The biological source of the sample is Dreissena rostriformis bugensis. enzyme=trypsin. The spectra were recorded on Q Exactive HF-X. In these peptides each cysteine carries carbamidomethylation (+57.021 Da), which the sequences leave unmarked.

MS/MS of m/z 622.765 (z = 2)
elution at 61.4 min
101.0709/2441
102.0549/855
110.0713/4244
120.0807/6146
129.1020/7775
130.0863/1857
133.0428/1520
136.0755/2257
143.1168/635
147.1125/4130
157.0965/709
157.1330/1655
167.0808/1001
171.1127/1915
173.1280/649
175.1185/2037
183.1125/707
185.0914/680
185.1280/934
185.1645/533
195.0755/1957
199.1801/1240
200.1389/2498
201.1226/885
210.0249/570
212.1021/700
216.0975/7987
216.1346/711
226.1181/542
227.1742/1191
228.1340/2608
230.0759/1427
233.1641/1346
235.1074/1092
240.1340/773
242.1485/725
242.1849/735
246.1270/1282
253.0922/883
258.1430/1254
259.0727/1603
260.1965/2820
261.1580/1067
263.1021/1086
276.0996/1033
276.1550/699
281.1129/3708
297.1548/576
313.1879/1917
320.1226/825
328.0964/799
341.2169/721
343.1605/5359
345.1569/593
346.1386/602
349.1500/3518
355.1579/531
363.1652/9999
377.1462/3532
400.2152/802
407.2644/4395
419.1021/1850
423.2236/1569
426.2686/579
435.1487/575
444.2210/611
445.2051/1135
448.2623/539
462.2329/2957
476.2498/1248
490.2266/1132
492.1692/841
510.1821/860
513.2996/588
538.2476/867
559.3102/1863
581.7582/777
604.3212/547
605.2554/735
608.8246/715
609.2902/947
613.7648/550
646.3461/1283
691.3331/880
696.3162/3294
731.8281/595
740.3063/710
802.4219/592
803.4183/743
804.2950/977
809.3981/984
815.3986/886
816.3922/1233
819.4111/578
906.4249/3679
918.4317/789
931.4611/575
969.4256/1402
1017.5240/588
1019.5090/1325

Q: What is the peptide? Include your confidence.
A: QM(ox)CISADFEK
Assignment confidence: 0.99
Other candidates: none found

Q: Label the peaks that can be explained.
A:
  147.1125 y1 +K
  276.1550 y2 +E
  423.2236 y3 +F
  538.2476 y4 +D
  609.2902 y5 +A
  696.3162 y6 +S
  809.3981 y7 +I
  969.4256 y8 +C
  276.0996 b2 +QM(ox)
  129.1020 y1-H2O
  130.0863 y1-NH3
  258.1430 y2-H2O
  212.1021 b2-CH4SO
  259.0727 b2-NH3
  419.1021 b3-NH3
  804.2950 b7-H2O
  101.0709 a1
  613.7648 p-H2O²⁺
  102.0549 immonium E
  120.0807 immonium F
  133.0428 immonium C(cam)